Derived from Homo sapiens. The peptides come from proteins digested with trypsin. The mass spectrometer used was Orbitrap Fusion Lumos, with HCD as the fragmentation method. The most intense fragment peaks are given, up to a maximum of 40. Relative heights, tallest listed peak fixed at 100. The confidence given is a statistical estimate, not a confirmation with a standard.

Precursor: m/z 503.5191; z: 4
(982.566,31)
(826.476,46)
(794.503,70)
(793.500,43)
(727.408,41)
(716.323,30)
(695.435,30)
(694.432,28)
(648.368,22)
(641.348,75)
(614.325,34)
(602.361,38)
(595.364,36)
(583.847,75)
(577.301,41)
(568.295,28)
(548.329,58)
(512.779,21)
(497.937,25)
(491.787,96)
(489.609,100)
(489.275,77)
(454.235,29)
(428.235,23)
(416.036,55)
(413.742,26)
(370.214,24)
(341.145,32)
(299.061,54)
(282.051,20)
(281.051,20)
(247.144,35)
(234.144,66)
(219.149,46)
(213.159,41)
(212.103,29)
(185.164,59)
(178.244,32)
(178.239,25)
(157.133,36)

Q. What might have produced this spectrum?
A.
* VFEPNEEALGVVLHKDSK | 0.99

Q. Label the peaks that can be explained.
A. 219.149 a2, 234.144 y2, 247.144 b2, 341.145 int(EPN), 413.742 y7^2+, 491.787 y9^2+, 548.329 y10^2+, 583.847 y11^2+, 614.325 y5, 648.368 y12^2+, 716.323 b6, 727.408 y6, 826.476 y7, 982.566 y9